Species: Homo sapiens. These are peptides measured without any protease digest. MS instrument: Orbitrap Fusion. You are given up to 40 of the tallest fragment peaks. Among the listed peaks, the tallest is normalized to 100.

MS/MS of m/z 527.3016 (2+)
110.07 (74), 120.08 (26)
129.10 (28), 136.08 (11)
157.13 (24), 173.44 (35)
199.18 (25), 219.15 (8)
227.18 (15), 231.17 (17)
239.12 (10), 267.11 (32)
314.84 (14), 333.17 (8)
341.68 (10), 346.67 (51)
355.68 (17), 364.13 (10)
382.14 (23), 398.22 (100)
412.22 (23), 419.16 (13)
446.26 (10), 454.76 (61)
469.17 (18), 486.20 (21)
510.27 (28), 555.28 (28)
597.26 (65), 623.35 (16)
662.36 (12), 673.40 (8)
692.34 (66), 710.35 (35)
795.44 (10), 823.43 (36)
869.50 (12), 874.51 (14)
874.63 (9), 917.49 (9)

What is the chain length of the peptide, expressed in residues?
Number of residues: 9.

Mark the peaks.
110.07 (imm(H)), 199.18 (IL-CO internal), 227.18 (IL internal), 231.17 (y2), 239.12 (a2), 267.11 (b2), 346.67 (b6-H2O(2+)), 355.68 (b6(2+)), 364.13 (b3-H2O), 382.14 (b3), 412.22 (b7(2+)), 469.17 (b4), 597.26 (b5), 692.34 (b6-H2O), 710.35 (b6), 795.44 (a7), 823.43 (b7)

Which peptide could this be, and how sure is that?
HEDSKILLV [99%]

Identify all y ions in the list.
y2.

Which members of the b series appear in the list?
b2, b3, b4, b5, b6 and b7.

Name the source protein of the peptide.
General transcription factor 3C polypeptide 4 (GTF3C4, Q9UKN8), residues 601 to 609.